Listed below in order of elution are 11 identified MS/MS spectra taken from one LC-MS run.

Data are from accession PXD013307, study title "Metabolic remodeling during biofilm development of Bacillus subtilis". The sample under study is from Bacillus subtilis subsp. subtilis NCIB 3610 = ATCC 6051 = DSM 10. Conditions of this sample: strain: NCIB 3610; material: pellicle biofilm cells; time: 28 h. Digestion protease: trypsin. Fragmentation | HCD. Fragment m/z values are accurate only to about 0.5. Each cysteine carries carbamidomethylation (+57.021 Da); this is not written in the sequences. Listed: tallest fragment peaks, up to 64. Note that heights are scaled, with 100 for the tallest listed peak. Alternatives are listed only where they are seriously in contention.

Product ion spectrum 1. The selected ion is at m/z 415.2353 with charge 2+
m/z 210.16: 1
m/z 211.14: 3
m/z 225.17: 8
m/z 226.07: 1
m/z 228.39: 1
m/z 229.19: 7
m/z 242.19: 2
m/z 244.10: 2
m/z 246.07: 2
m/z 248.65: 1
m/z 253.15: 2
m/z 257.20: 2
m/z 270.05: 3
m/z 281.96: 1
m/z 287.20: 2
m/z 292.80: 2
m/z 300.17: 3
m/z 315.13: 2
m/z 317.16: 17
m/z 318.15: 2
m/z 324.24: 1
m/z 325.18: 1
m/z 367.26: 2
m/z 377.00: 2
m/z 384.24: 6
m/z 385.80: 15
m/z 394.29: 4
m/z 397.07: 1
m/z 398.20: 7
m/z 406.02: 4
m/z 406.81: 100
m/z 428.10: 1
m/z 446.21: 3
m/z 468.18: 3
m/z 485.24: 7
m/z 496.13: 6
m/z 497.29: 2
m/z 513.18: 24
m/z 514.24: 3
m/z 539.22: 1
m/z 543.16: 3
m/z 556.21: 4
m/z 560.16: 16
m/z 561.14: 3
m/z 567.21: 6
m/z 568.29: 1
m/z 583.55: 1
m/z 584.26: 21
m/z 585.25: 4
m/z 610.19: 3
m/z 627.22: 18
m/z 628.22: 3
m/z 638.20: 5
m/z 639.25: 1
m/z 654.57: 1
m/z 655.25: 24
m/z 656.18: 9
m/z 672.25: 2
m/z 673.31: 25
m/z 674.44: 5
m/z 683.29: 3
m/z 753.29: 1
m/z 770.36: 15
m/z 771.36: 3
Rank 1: RINEAAR [secure]
Modifications: none
Chemical formula: C33H60N14O11
Ion assignments: 317.16 = y3, 446.21 = y4, 560.16 = y5, 673.31 = y6, 270.05 = b2, 384.24 = b3, 513.18 = b4, 584.26 = b5, 655.25 = b6, 300.17 = y3-NH3, 543.16 = y5-NH3, 367.26 = b3-NH3, 496.13 = b4-NH3, 567.21 = b5-NH3, 638.20 = b6-NH3, 242.19 = a2, 485.24 = a4, 497.29 = b4-NH3 13C, 514.24 = b4 13C, 561.14 = y5 13C, 568.29 = b5-NH3 13C, 585.25 = b5 13C, 639.25 = b6-NH3 13C, 656.18 = b6 13C, 674.44 = y6 13C

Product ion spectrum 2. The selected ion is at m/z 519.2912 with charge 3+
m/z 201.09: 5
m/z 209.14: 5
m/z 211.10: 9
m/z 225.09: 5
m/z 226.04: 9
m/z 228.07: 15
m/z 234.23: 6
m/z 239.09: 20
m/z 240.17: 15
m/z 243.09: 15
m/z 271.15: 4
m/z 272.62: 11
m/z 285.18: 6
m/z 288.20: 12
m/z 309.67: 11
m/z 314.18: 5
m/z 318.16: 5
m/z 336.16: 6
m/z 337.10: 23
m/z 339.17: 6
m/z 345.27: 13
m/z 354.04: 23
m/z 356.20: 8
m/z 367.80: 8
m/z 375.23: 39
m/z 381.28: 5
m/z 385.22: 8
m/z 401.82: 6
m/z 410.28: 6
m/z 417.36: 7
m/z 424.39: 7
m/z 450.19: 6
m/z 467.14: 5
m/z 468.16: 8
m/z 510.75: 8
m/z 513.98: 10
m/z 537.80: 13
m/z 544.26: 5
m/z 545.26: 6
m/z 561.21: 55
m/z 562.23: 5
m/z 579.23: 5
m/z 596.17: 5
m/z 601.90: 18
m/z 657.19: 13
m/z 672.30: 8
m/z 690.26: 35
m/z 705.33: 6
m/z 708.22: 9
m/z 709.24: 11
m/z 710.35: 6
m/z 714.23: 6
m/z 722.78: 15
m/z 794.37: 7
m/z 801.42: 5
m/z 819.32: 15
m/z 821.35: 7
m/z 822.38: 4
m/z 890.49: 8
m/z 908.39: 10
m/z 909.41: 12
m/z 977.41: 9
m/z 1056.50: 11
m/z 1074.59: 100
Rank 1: HSKPGQVIIQSFSK [secure]
Modifications: none
Chemical formula: C70H114N20O20
Ion assignments: 234.23 = y2, 381.28 = y3, 468.16 = y4, 596.17 = y5, 709.24 = y6, 225.09 = b2, 318.16 = b6 2+, 367.80 = b7 2+, 424.39 = b8 2+, 705.33 = b13 2+, 336.16 = b3-NH3, 710.35 = y6 13C

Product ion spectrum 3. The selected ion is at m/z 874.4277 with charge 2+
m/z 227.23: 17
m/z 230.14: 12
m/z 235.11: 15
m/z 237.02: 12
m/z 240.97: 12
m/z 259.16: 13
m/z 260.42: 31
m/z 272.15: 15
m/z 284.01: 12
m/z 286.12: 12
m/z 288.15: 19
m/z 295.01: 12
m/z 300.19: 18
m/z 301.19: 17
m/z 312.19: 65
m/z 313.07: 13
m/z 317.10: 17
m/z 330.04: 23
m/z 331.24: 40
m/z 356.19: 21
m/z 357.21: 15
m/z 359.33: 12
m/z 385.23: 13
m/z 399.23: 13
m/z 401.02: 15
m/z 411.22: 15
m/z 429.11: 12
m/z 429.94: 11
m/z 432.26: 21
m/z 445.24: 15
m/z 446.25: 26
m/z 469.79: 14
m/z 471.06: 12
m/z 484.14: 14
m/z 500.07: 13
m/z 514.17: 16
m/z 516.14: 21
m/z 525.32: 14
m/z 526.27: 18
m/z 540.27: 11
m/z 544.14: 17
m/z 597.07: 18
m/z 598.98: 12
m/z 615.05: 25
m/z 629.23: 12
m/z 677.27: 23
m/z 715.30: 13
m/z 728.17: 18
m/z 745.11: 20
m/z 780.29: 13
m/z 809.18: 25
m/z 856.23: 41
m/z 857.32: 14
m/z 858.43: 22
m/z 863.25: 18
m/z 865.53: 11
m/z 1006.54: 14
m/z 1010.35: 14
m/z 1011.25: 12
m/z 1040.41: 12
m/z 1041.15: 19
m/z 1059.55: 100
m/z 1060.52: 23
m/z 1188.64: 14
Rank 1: MKGDEQPVWYELPR [secure]
Modifications: none
Chemical formula: C79H118N20O23S
Ion assignments: 272.15 = y2, 385.23 = y3, 514.17 = y4, 677.27 = y5, 863.25 = y6, 1059.55 = y8, 745.11 = y12 2+, 260.42 = b2, 317.10 = b3, 432.26 = b4, 300.19 = b3-NH3, 544.14 = b5-NH3, 865.53 = precursor-H2O 2+, 1060.52 = y8 13C

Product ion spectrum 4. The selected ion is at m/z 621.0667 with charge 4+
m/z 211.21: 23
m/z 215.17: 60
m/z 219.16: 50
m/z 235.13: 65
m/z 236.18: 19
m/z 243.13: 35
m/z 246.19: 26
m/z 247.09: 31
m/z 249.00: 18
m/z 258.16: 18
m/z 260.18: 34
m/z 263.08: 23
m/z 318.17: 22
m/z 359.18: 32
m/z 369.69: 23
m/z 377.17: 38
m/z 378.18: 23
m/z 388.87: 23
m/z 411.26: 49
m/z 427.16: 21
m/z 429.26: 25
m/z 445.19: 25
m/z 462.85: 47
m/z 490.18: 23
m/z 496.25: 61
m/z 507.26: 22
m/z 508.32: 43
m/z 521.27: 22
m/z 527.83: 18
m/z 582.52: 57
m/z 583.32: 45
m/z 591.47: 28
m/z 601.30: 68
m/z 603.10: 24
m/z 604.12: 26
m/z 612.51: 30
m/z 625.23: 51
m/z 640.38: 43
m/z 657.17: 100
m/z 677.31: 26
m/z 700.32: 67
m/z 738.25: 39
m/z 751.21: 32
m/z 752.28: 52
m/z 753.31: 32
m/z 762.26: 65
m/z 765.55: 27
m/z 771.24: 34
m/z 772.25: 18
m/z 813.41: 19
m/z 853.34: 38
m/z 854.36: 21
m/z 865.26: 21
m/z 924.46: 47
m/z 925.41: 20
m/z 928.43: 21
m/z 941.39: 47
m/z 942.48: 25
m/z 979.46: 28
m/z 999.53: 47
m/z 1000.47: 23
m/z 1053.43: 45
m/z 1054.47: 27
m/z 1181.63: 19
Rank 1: AVFVETPTNPLMQEADIEHIAR [secure]
Modifications: none
Chemical formula: C109H173N29O35S
Ion assignments: 246.19 = y2, 359.18 = y3, 496.25 = y4, 625.23 = y5, 738.25 = y6, 369.69 = y6 2+, 853.34 = y7, 427.16 = y7 2+, 924.46 = y8, 462.85 = y8 2+, 1053.43 = y9, 1181.63 = y10, 591.47 = y10 2+, 657.17 = y11 2+, 762.26 = y13 2+, 508.32 = y13 3+, 612.51 = y16 3+, 771.24 = y20 3+, 318.17 = b3, 941.39 = b9-H2O, 854.36 = y7 13C, 925.41 = y8 13C, 942.48 = b9-H2O 13C, 1054.47 = y9 13C

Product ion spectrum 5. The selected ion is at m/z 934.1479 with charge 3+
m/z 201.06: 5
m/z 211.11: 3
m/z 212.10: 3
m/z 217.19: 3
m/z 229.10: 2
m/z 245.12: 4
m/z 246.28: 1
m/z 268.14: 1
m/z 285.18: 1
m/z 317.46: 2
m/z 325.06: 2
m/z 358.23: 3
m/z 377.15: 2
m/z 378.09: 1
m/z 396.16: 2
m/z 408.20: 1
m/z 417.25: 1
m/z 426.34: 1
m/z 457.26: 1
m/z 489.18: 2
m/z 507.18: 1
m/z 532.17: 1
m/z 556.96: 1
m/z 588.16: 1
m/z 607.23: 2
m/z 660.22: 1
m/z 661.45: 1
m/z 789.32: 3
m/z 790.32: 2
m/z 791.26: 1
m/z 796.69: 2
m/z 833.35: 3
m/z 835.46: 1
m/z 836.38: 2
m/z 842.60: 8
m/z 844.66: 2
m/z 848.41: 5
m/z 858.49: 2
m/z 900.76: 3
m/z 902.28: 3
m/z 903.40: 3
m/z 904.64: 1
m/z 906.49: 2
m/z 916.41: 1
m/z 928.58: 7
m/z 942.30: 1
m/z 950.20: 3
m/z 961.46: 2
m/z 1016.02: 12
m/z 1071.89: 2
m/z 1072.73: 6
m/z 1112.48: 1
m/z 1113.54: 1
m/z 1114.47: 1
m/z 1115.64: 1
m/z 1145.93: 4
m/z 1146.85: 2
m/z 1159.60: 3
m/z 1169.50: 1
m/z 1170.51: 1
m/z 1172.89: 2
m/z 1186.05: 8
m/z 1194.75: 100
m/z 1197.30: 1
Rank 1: EVGKPFIMVINSVRPYHPETEAMR [probable]
Modifications: none
Chemical formula: C125H198N34O35S2
Ion assignments: 377.15 = y3, 833.35 = y7, 900.76 = y15 2+, 950.20 = y16 2+, 1145.93 = y19 2+, 489.18 = y4-NH3, 211.11 = b2-H2O, 201.06 = a2

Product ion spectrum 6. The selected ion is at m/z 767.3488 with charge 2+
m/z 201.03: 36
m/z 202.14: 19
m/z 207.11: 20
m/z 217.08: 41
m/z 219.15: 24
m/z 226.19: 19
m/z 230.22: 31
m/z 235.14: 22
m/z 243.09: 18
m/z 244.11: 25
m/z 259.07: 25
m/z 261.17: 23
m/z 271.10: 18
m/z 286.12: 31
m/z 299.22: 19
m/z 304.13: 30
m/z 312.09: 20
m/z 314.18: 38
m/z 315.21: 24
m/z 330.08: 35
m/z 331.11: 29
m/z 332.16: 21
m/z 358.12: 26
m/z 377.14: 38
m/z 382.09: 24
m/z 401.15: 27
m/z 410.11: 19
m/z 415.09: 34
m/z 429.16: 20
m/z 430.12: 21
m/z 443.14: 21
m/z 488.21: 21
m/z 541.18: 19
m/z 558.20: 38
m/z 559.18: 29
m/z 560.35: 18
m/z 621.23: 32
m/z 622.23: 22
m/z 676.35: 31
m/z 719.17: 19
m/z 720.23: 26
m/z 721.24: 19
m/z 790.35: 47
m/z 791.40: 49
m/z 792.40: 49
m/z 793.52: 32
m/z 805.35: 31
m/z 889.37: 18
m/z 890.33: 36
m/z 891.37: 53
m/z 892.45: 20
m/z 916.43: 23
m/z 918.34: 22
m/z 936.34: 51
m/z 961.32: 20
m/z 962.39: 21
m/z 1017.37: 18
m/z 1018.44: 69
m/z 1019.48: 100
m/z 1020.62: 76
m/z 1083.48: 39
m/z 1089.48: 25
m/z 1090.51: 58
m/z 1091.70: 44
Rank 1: SESFFMETASLER [probable]
Modifications: none
Chemical formula: C66H100N16O24S
Ion assignments: 676.35 = y6, 805.35 = y7, 936.34 = y8, 1083.48 = y9, 217.08 = b2, 286.12 = b3-H2O, 304.13 = b3 or y2

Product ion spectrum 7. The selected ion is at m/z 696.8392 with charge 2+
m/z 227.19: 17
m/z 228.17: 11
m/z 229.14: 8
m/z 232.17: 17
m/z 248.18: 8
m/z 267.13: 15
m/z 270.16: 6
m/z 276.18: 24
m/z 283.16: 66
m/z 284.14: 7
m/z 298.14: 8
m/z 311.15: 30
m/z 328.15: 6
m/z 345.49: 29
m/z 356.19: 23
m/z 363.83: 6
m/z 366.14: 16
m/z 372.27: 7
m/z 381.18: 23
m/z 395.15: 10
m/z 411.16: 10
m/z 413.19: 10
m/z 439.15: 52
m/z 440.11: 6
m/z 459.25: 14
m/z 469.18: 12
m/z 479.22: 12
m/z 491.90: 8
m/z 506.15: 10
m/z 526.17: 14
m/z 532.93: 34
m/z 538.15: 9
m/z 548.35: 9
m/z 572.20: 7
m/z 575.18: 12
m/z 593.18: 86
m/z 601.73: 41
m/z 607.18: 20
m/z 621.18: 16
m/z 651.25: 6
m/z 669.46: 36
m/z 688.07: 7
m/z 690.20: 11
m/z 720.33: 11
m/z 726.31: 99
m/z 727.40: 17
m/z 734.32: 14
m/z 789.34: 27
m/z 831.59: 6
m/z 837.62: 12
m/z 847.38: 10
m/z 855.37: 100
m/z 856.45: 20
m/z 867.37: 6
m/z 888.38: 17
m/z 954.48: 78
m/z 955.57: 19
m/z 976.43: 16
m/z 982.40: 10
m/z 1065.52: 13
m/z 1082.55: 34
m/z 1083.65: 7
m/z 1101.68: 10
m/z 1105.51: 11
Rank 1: [Gln->pyro-Glu]-QWIDFIGHHEK [probable]
Modifications: cyclisation to pyroglutamate on the N-terminus
Chemical formula: C66H89N17O17
Ion assignments: 276.18 = y2, 413.19 = y3, 607.18 = y5, 720.33 = y6, 867.37 = y7, 982.40 = y8, 491.90 = y8 2+, 548.35 = y9 2+, 298.14 = b2, 411.16 = b3, 526.17 = b4, 395.15 = y3-H2O, 270.16 = a2, 688.07 = precursor-H2O 2+

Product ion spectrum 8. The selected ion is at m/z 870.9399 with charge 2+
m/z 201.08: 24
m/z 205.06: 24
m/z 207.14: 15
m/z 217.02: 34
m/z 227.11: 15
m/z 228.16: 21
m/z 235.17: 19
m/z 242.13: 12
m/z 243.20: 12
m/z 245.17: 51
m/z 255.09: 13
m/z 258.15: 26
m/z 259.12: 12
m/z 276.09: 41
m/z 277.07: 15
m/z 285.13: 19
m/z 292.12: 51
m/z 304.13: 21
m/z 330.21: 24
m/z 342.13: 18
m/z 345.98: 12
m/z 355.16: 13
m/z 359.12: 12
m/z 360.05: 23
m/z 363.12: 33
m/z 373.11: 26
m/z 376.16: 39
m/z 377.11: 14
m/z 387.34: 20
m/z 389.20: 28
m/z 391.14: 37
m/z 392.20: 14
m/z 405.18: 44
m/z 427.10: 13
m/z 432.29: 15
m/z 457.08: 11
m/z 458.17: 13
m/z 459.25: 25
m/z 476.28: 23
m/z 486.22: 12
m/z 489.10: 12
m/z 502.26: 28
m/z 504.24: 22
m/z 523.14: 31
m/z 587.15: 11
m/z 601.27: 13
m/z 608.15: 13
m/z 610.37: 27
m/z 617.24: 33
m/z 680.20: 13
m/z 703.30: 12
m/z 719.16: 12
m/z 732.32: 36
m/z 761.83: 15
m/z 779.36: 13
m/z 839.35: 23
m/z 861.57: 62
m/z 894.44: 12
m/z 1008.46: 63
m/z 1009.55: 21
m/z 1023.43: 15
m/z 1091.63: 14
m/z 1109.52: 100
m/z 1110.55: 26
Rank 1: LSFGVQTFEDDLLEK [secure]
Modifications: none
Chemical formula: C79H121N17O27
Ion assignments: 276.09 = y2, 389.20 = y3, 502.26 = y4, 617.24 = y5, 732.32 = y6, 1008.46 = y8, 1109.52 = y9, 201.08 = b2, 405.18 = b4, 504.24 = b5, 258.15 = y2-H2O, 330.21 = b3-H2O, 486.22 = b5-H2O, 476.28 = a5, 1110.55 = y9 13C

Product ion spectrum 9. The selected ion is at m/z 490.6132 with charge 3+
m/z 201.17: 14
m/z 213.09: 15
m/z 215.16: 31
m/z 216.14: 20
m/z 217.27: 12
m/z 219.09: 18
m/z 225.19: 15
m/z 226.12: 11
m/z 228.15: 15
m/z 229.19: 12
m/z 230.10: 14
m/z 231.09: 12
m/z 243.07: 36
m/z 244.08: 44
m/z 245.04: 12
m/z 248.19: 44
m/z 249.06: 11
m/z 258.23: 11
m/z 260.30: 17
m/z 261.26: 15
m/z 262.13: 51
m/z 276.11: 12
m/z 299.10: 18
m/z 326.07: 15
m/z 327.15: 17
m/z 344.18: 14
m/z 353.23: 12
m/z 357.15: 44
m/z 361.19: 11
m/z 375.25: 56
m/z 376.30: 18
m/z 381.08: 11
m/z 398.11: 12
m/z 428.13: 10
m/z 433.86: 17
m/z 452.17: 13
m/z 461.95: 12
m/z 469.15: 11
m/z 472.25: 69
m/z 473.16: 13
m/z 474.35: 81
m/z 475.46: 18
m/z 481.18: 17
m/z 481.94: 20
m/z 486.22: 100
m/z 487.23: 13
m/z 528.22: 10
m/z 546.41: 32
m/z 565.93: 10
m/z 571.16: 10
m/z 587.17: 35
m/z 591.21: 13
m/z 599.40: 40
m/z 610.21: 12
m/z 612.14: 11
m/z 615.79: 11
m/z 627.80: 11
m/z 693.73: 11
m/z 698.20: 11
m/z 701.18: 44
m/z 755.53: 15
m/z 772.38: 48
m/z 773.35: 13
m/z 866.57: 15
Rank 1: NEIEIVANIVLDK [secure]
Modifications: none
Chemical formula: C65H112N16O22
Ion assignments: 262.13 = y2, 375.25 = y3, 474.35 = y4, 587.17 = y5, 701.18 = y6, 772.38 = y7, 244.08 = b2, 357.15 = b3, 486.22 = b4, 599.40 = b5, 469.15 = b4-NH3, 376.30 = y3 13C, 475.46 = y4 13C, 487.23 = b4 13C, 773.35 = y7 13C

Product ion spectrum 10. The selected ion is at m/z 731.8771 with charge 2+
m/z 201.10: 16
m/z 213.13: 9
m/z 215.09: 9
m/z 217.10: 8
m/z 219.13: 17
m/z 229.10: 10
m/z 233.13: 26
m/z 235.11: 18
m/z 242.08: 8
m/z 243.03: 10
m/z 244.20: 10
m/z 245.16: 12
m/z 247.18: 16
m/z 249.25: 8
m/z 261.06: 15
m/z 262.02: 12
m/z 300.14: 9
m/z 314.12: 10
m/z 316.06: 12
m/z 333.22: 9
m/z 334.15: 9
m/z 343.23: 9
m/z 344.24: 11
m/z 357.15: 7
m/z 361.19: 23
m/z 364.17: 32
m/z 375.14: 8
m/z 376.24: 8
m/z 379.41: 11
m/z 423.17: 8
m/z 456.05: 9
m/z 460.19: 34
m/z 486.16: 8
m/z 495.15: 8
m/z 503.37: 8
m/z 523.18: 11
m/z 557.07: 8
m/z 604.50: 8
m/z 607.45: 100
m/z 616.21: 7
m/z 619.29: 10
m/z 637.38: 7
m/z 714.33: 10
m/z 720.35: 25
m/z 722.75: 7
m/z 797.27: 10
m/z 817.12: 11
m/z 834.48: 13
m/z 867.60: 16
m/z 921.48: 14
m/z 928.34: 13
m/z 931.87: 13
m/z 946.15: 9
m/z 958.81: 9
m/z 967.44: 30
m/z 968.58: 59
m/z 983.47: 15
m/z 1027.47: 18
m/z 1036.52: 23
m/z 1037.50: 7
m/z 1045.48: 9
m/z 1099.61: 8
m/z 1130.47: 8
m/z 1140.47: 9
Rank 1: SM[Oxidation]EMPAALLGIWK [probable]
Modifications: oxidation on M2
Chemical formula: C66H107N15O18S2
Ion assignments: 333.22 = y2, 503.37 = y4, 616.21 = y5, 968.58 = y9, 1099.61 = y10, 235.11 = b2, 364.17 = b3, 495.15 = b4, 1130.47 = b11, 217.10 = b2-H2O, 722.75 = precursor-H2O 2+

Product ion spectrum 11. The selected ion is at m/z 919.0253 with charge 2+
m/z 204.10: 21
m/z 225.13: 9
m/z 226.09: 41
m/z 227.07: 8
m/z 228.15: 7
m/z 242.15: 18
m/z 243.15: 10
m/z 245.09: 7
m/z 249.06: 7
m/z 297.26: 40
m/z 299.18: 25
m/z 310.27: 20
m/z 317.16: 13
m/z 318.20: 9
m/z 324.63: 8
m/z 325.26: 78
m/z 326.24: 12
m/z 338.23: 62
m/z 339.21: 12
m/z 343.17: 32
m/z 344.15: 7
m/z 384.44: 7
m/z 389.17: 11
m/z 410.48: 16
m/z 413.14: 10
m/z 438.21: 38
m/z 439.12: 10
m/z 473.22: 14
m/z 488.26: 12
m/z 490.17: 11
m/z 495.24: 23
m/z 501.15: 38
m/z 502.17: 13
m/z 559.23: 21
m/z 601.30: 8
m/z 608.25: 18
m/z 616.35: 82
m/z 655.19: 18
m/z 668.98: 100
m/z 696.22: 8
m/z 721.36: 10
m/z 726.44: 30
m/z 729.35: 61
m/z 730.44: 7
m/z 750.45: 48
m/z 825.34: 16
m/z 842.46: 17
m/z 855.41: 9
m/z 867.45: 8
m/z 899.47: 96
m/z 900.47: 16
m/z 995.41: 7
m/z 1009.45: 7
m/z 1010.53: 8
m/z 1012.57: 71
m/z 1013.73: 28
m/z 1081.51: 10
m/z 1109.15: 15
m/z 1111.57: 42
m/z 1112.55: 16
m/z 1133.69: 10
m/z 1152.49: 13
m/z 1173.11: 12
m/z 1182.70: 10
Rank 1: FTYHFELKLINKVGK [probable]
Modifications: none
Chemical formula: C89H137N21O21
Ion assignments: 204.10 = y2, 899.47 = y8, 1012.57 = y9, 249.06 = b2, 696.22 = b5, 825.34 = b6, 413.14 = y4-H2O, 995.41 = y9-NH3, 900.47 = y8 13C, 1013.73 = y9 13C